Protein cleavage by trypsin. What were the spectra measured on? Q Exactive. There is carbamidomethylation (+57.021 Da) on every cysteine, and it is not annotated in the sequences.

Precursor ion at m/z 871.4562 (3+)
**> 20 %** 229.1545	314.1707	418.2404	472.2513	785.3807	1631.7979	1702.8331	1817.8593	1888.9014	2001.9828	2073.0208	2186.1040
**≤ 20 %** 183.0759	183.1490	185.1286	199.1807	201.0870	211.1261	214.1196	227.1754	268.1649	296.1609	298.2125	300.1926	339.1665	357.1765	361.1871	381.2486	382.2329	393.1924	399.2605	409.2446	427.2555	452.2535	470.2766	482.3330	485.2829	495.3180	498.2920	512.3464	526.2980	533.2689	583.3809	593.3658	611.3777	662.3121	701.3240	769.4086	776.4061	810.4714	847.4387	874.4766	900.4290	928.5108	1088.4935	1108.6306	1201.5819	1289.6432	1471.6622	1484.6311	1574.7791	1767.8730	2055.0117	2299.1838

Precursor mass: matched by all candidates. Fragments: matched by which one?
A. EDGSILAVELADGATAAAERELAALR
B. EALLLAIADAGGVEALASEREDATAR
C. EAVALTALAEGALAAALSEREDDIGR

B
b and y ion matches: 0 for A, 17 for B and 1 for C.

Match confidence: 0.99
Labelled peaks:
mz,ion
418.2404,y4
533.2689,y5
662.3121,y6
1289.6432,y12
1574.7791,y15
1631.7979,y16
1702.8331,y17
1817.8593,y18
1888.9014,y19
2001.9828,y20
2073.0208,y21
2186.1040,y22
2299.1838,y23
201.0870,b2
314.1707,b3
427.2555,b4
611.3777,b6
1088.4935,y10-17
1201.5819,y11-17
900.4290,y18-18^2
2055.0117,y21-18
183.0759,b2-18
296.1609,b3-18
409.2446,b4-18
593.3658,b6-18
399.2605,a4
583.3809,a6
185.1286,internal AL
199.1807,internal LL-28
214.1196,internal GGV
227.1754,internal LL
298.2125,internal ALL
357.1765,internal GVEA